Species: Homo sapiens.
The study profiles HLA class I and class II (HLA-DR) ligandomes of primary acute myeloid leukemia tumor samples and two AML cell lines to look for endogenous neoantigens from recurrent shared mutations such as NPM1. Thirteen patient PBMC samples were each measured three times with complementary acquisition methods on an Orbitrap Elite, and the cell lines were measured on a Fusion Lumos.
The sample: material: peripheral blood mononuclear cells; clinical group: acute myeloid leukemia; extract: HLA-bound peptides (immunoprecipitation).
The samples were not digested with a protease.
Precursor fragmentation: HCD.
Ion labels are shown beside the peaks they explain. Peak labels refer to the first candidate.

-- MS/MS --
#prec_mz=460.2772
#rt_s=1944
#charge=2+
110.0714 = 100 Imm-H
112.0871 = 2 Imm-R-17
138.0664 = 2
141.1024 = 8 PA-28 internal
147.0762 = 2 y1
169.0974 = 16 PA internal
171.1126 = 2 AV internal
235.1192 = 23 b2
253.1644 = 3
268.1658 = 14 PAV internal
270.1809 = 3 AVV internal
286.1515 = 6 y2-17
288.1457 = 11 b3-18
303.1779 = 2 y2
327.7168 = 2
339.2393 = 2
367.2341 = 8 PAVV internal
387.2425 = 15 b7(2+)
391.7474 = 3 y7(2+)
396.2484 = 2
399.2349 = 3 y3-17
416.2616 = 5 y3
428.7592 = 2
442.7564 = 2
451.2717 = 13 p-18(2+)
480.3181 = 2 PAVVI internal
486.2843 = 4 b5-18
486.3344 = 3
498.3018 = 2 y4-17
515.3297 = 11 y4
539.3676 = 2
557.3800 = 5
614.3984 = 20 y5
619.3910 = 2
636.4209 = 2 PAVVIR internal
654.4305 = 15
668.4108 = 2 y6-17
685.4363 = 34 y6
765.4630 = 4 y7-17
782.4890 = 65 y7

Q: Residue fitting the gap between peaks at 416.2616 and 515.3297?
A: The residue mass of valine (V) is 99.0684, which matches the gap of 99.0681.

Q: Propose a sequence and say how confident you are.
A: HPAVVIRQ
ID confidence: 0.99
Alternative assignments: none close

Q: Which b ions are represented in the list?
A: b2 and b7.